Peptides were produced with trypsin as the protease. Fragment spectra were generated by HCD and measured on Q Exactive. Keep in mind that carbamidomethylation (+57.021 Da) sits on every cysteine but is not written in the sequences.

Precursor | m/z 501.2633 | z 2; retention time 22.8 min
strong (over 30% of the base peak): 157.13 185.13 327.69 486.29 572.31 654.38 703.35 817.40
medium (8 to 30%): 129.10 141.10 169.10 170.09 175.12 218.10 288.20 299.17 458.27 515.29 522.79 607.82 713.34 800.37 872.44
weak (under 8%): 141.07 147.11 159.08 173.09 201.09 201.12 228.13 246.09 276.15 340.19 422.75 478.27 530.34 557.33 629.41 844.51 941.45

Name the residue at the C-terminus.
R, arginine.

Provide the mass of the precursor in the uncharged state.
Mass (neutral) 1000.512 Da, computed as (m/z − 1.00728) × 2.

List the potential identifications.
ALNMGGPSVR (0.99)

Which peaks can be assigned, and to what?
y1: 175.12
y4: 458.27
y5: 515.29
y6: 572.31
y7: 703.35
y8: 817.40
b2: 185.13
b3: 299.17
y8-NH3: 800.37
a2: 157.13
int(NM-CO): 218.10
int(LN): 228.13
int(NM): 246.09

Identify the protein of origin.
Fibronectin type III and SPRY domain-containing protein 2 (FSD2, A1L4K1), residues 544 to 553.

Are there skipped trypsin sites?
There are none.